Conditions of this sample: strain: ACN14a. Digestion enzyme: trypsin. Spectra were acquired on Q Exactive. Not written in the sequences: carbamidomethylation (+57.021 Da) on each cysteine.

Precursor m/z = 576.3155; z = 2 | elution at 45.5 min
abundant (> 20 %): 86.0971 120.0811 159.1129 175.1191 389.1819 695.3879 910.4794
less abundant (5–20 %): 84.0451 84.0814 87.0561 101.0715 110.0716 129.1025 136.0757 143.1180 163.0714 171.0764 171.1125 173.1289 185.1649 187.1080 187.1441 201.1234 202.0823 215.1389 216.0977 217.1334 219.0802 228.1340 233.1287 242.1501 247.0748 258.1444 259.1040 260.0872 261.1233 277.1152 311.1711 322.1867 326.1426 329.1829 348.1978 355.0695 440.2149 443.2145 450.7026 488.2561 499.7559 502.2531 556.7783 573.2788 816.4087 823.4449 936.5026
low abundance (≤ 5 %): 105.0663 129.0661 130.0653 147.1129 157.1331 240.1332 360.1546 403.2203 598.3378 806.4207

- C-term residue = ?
  Arginine (R).

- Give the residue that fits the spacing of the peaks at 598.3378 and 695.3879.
  With a residue mass of 97.0528, proline (P) matches the gap of 97.0501.

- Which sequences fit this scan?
  AGISQPYLFR, 0.99

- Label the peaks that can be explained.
  84.0451 (Imm-Q-NH3); 86.0971 (Imm-L/I); 101.0715 (a2); 120.0811 (Imm-F); 129.0661 (b2); 136.0757 (Imm-Y); 143.1180 (int GI-CO); 171.1125 (int GI); 173.1289 (int IS-CO); 175.1191 (y1); 201.1234 (int IS); 216.0977 (int SQ); 233.1287 (int PY-CO); 240.1332 (int GIS-H2O); 242.1501 (b3); 258.1444 (int GIS); 261.1233 (int PY); 311.1711 (b4-H2O); 322.1867 (y2); 329.1829 (b4); 348.1978 (y5++); 389.1819 (int QPY); 440.2149 (b5-NH3); 598.3378 (y4); 695.3879 (y5); 806.4207 (y6-NH3); 823.4449 (y6); 910.4794 (y7)

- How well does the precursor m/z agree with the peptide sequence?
  Taking 576.3140 as the calculated m/z, the error equals +2.6 ppm.

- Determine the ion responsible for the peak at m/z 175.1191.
  Peak m/z 175.1191 -> y1: the last residue (R), charge 1+.

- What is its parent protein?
  TetR-family transcriptional regulator (FRAAL2092, Q0RNZ4), residues 67 to 76.